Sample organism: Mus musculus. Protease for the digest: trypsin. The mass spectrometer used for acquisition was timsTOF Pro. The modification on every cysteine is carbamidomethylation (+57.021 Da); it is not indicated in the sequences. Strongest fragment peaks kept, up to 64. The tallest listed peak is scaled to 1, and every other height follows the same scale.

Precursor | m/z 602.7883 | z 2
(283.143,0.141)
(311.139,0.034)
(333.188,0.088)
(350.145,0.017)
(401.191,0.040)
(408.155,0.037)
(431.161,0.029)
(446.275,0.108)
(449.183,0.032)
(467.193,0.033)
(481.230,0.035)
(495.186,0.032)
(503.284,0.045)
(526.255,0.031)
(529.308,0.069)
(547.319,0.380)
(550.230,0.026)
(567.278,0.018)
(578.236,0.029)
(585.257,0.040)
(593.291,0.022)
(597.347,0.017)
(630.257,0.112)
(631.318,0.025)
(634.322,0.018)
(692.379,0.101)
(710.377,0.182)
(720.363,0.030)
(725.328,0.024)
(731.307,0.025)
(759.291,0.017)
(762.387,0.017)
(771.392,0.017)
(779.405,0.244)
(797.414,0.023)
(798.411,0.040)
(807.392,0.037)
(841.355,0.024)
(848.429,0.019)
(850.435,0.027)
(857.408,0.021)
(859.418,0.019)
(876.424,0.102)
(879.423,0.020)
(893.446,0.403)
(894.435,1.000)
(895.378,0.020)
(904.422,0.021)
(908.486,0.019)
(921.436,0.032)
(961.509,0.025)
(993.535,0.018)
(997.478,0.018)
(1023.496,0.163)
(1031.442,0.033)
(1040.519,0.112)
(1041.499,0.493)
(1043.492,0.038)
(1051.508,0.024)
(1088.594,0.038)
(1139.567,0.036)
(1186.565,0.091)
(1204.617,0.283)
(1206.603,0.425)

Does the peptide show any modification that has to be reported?
Yes, ammonia loss on N3.

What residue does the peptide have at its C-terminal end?
Arginine, written R.

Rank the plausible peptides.
YFN[Ammonia-loss]SYTLTGR
Confidence in the match: fairly high, 90%

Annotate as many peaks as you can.
m/z 283.143: a2
m/z 311.139: b2
m/z 333.188: y3
m/z 408.155: b3
m/z 446.275: y4
m/z 467.193: a4
m/z 495.186: b4
m/z 529.308: y5-H2O
m/z 547.319: y5
m/z 710.377: y6
m/z 731.307: a6
m/z 759.291: b6
m/z 779.405: y7-H2O
m/z 797.414: y7
m/z 876.424: y8-H2O
m/z 894.435: y8
m/z 1023.496: y9-H2O
m/z 1041.499: y9

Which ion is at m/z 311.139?
That's b2 at m/z 311.139, in other words the first 2 residues (YF), charge 1+.